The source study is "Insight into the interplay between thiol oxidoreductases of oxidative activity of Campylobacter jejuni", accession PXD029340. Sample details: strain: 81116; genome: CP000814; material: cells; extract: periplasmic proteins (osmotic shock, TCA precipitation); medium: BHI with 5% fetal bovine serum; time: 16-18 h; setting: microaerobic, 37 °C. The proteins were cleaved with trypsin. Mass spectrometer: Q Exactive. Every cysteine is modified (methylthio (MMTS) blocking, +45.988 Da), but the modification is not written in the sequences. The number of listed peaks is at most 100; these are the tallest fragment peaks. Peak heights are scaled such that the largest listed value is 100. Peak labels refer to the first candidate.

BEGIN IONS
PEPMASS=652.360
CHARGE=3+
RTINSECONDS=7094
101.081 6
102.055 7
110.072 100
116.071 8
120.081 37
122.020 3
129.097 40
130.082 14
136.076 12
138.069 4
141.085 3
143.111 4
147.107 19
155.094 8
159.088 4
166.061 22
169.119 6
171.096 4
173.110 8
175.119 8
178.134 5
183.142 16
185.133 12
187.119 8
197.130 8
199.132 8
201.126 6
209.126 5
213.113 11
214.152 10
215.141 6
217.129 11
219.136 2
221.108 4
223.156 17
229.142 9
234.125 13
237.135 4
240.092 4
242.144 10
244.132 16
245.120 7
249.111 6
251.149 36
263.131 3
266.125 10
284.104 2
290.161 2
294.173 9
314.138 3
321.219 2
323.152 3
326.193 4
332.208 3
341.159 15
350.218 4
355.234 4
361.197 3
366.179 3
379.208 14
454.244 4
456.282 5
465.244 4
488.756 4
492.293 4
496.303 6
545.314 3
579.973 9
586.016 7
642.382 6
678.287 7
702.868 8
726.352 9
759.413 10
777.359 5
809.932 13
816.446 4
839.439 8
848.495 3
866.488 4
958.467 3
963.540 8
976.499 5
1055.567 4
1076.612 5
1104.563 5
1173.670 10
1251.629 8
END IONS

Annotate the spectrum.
{"465.244": "y(4)", "726.352": "y(6) +FN", "839.439": "y(7) +L", "976.499": "y(8) +H", "488.756": "y(8)^2", "1104.563": "y(10) +GA", "1251.629": "y(11) +F", "251.149": "b(2) +IH", "379.208": "b(3) +Q", "492.293": "b(4) +I", "361.197": "b(3)-H2O", "223.156": "a(2)", "266.125": "GAH internal", "355.234": "QIL internal", "110.072": "Imm-H", "120.081": "Imm-F"}

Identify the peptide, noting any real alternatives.
1) IHQILVFGAHLFNGNFK (0.99)

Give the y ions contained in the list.
y4, y6, y7, y8, y10 and y11.

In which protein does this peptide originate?
Polysaccharide export protein (E0Z27_05885, A0A5T0IGQ2), residues 56 to 72; the same sequence is also encoded elsewhere (other genes: 46).

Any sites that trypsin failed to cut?
No missed cleavages.

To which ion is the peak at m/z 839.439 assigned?
Ion: y(7). m/z: 839.439. Corresponds to the last 7 residues (LFNGNFK), charge 1+.